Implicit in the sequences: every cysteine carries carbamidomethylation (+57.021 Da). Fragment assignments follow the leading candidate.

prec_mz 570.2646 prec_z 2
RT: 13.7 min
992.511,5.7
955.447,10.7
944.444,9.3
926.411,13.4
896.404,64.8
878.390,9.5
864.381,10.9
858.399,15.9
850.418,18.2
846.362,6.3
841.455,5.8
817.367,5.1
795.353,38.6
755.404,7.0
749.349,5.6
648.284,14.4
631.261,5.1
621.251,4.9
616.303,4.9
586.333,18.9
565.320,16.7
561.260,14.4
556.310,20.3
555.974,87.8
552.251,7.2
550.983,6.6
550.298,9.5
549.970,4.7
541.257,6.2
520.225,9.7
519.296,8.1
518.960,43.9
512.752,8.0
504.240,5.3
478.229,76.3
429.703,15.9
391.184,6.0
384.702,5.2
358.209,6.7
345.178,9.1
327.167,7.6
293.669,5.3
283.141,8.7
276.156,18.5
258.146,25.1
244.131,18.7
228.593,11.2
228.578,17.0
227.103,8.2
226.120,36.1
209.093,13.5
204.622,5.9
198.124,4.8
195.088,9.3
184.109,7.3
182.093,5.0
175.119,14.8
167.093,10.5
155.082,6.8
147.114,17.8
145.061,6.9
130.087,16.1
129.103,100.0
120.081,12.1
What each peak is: {"y1 +K": 147.114, "y2 +E": 276.156, "y3 +D": 391.184, "y4 +E": 520.225, "y5 +Q": 648.284, "y6 +F": 795.353, "y7 +T": 896.404, "y8++ +K": 512.752, "b2 +DK": 244.131, "b3 +T": 345.178, "b6 +FQE": 749.349, "b7 +D": 864.381, "y1-H2O": 129.103, "y1-NH3": 130.087, "y2-H2O": 258.146, "y5-NH3": 631.261, "y7-H2O": 878.390, "y8-NH3++": 504.240, "b2-H2O": 226.120, "b2-NH3": 227.103, "b3-H2O": 327.167, "b7-H2O": 846.362, "precursor-H2O++": 561.260, "imm. F": 120.081}
Call: DKTFQEDEK
Chance of being right: 0.99
Calculated mass: 1138.5142 Da
Error: +0.4 ppm
Matched intensity: 45%
Bond coverage: 8 of 8
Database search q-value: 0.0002
Residues the ladder does not order: none

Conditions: Source species: Homo sapiens. The sample: material: stress granule immunoprecipitate; genotype: FUS wild type; treatment: anti-GFP pull-down (GFP-G3BP1); stress: sodium arsenite 0.5 mM. The digest was prepared with trypsin. Acquired on Orbitrap Exploris 480 with HCD.